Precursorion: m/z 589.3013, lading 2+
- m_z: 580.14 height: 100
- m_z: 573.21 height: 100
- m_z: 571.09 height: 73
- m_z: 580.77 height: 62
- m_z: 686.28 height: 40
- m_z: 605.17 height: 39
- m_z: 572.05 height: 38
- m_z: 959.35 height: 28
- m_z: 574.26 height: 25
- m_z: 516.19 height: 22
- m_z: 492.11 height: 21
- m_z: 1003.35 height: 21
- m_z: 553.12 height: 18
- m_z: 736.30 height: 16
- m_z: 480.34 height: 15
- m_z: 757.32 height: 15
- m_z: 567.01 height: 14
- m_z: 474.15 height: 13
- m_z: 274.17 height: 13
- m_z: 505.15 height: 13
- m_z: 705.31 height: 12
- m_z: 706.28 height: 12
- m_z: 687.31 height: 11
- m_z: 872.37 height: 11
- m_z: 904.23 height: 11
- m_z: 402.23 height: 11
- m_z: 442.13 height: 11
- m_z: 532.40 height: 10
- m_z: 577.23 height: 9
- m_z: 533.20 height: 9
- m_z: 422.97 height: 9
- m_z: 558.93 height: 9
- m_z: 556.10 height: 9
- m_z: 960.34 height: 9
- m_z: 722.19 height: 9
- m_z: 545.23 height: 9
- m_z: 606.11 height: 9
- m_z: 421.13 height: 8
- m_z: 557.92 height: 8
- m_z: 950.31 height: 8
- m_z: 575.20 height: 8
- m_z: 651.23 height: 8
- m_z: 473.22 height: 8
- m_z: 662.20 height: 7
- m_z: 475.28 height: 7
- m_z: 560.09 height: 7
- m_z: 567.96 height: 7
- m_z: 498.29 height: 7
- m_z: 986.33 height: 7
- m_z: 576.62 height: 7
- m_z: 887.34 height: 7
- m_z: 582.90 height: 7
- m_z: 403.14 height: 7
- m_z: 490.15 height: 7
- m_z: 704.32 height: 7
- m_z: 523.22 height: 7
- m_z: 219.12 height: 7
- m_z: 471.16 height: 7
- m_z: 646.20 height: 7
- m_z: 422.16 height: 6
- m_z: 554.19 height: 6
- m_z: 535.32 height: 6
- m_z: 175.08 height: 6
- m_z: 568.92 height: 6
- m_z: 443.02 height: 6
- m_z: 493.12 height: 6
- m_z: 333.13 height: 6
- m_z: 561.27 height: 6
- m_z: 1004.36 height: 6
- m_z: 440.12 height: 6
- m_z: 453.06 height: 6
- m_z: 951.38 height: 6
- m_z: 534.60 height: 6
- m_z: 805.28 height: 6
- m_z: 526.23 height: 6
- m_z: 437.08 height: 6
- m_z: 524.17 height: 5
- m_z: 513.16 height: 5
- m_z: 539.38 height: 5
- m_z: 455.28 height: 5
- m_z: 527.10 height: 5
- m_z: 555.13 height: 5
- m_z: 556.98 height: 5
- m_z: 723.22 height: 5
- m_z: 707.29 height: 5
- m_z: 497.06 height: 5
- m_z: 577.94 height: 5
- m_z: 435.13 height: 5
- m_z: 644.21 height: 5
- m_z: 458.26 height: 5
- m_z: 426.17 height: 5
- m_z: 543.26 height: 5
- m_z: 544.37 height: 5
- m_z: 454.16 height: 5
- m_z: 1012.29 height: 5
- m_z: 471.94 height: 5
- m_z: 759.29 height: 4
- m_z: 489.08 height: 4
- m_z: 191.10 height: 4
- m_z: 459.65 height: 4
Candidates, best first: {"AFSDALGNQVR": 0.99}
Elemental formula: C50H80N16O17
Precursor error: -0.6 ppm
Intensity explained: 48%
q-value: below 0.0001
Protein: 2,3-diketo-L-gulonate-binding periplasmic protein YiaO (yiaO, P37676)
Location: 297-307
Neutral mass: 1176.588 Da
Order taken from the database: A1-F2
Peak labels: 175.08 y1+, 191.10 a2+, 219.12 b2+, 274.17 y2+, 402.23 y3+, 421.13 b4+, 474.15 b5-H2O+, 480.34 y9++, 492.11 b5+, 493.12 b5+ M+1, 516.19 y4+, 573.21 y5+, 574.26 y5+ M+1, 577.23 a6+, 580.14 p-H2O++, 605.17 b6+, 606.11 b6+ M+1, 644.21 b7-H2O+, 662.20 b7+, 686.28 y6+, 687.31 y6+ M+1, 757.32 y7+, 759.29 b8-NH3+, 872.37 y8+, 887.34 b9-NH3+, 904.23 b9+, 959.35 y9+, 960.34 y9+ M+1, 986.33 b10-NH3+, 1003.35 b10+, 1004.36 b10+ M+1

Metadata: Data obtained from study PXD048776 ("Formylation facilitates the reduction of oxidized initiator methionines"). Sample from Escherichia coli. The sample: method: C18 nanoLC, Orbitrap Fusion Lumos, positive mode, DDA CID. The enzyme used for digestion was trypsin. Fragmentation technique: CID. The fragment scans are low resolution (about ±0.5 m/z).